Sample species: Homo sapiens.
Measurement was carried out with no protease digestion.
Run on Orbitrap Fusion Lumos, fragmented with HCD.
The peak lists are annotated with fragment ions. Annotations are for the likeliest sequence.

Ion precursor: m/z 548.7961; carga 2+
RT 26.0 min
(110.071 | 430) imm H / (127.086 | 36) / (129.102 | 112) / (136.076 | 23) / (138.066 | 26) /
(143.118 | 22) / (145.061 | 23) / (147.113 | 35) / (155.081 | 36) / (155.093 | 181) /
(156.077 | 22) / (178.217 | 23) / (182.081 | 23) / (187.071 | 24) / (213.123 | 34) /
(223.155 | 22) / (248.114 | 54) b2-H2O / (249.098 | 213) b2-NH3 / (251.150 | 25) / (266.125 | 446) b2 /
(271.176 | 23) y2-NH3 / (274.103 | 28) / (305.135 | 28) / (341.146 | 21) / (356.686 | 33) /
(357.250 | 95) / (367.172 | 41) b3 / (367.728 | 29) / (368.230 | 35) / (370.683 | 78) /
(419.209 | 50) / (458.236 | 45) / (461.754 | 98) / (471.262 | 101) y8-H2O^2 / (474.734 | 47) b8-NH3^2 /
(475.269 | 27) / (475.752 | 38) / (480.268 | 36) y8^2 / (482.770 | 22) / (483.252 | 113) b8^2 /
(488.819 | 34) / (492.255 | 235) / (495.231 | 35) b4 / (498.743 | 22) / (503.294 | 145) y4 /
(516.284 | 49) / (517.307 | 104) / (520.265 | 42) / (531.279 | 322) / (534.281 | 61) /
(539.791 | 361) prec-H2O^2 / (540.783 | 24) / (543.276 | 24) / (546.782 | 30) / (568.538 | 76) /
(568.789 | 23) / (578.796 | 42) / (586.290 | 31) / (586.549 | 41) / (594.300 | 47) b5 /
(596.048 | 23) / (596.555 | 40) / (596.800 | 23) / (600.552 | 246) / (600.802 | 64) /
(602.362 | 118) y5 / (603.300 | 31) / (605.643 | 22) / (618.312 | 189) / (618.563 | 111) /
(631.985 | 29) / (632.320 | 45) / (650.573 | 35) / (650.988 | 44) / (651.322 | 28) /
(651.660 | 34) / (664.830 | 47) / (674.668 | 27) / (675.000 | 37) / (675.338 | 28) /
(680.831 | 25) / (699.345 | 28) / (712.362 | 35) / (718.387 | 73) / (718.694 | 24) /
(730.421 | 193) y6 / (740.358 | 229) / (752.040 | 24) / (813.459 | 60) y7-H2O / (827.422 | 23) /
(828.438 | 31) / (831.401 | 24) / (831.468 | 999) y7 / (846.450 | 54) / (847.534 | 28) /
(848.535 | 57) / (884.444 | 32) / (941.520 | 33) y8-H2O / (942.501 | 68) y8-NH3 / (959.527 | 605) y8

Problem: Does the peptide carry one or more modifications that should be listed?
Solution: No.

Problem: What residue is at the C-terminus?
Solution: That is leucine or isoleucine (L/I).

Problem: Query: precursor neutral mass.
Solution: Mass (neutral) 1095.578 Da, computed as (m/z − 1.00728) × 2.

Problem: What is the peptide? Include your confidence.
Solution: HQTQVSQRL [99%]

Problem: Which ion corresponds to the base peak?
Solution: Ion y7 is the peak at m/z 831.468: the last 7 residues (TQVSQRL), charge 1+.

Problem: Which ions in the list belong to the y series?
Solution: y4, y5, y6, y7 and y8.

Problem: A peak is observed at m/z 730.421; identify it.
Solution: For m/z 730.421, the assignment is y6: the last 6 residues (QVSQRL), charge 1+.